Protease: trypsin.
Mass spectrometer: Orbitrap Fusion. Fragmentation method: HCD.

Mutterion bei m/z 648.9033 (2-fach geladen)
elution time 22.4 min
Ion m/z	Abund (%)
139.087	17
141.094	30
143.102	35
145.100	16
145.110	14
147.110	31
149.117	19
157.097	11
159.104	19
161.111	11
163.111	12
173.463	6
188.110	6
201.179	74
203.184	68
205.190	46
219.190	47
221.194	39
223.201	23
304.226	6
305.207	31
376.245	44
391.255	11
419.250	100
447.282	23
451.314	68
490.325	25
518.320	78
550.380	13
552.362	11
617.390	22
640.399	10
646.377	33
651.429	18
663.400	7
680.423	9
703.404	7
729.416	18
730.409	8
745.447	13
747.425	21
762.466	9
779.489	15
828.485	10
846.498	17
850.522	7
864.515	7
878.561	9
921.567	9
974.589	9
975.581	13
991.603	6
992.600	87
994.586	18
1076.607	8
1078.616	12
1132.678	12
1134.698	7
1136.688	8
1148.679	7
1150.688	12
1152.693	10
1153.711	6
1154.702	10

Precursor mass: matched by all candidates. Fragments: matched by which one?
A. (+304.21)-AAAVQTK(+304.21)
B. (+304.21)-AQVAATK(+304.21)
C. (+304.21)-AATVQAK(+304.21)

Choose A, (+304.21)-AAAVQTK(+304.21).

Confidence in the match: 99%
Peak labels: b_1 (376.245) | b_2 (447.282) | y_1 (451.314) | a_3 (490.325) | b_3 (518.320) | y_2 (552.362) | b_4 (617.390) | parent-NH3²⁺ (640.399) | y_3-NH3 (663.400) | y_3 (680.423) | b_5 (745.447) | y_4-NH3 (762.466) | y_4 (779.489) | b_6-H2O (828.485) | b_6 (846.498) | y_5 (850.522) | y_6 (921.567)